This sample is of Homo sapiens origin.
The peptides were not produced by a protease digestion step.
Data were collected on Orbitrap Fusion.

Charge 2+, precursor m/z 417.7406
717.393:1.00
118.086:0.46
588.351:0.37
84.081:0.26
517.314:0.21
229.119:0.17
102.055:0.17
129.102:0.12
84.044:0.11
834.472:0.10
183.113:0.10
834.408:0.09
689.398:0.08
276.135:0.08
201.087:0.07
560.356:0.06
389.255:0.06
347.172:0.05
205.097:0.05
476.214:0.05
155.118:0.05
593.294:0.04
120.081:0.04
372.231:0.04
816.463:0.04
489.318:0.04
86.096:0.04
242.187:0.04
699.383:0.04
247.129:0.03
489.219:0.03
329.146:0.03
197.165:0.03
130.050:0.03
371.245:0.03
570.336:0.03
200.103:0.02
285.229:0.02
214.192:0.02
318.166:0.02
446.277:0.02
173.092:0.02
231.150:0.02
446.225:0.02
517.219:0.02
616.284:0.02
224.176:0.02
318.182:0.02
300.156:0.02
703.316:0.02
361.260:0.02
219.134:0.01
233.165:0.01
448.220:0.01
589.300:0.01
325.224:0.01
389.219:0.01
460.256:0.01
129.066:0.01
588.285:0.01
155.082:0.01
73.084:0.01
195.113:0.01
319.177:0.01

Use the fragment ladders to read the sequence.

Taking the precursor at m/z 417.7406 with its charge of 2+, we get a neutral mass of 833.467 Da.

From a start of water plus a proton (19.018), the y ions read from the C-terminal end:
y1 118.086: +99.068 = V
y2 247.129: +129.043 = E
y3 318.166: +71.037 = A
y? 446.225: +128.059 = perhaps Q, or A + G (order unknown)
y? 593.294: +147.069 = F
From: last y ion; to: whole peptide (MH+); difference: 241.18 = perhaps K + L/I (order unknown)

b ions in order from the N-terminus, measured from a proton (1.007):
b2 242.187: +241.180 = perhaps K + L/I (order unknown)
b3 389.255: +147.068 = F
b4 446.277: +57.022 = G
b5 517.314: +71.037 = A
b6 588.351: +71.037 = A
b7 717.393: +129.042 = E
MH+ - H2O - last b ion: 99.07 = V

Together the steps give <241.180>FGAAEV, with each open stretch written as its mass.

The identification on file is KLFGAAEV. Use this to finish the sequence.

The gap of 241.180 is KL, calculated 241.179.
Its calculated mass is 833.465 Da, and the precursor gives 833.467.

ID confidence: 99%
Ion assignments: y1+ 118.086, y2+ 247.129, y3+ 318.166, y5+ 446.225, y6+ 593.294, b2+ 242.187, b3+ 389.255, b4+ 446.277, b5+ 517.314, b6+ 588.351, b7+ 717.393, y2-H2O+ 229.119, y3-H2O+ 300.156, b2-H2O+ 224.176, b3-H2O+ 371.245, b3-NH3+ 372.231, b6-H2O+ 570.336, b7-H2O+ 699.383, a2+ 214.192, a3+ 361.260, a5+ 489.318, a6+ 560.356, a7+ 689.398, precursor+ 834.472, int(GA) 129.066, int(AE-CO) 173.092, int(GAA) 200.103, int(AE) 201.087, int(FG) 205.097, int(FGA) 276.135, int(LFG) 318.182, int(GAAE) 329.146, int(FGAA) 347.172, int(LFGA) 389.219, Imm-E-H2O 84.044, Imm-K-NH3 84.081, Imm-L/I 86.096, Imm-E 102.055, Imm-F 120.081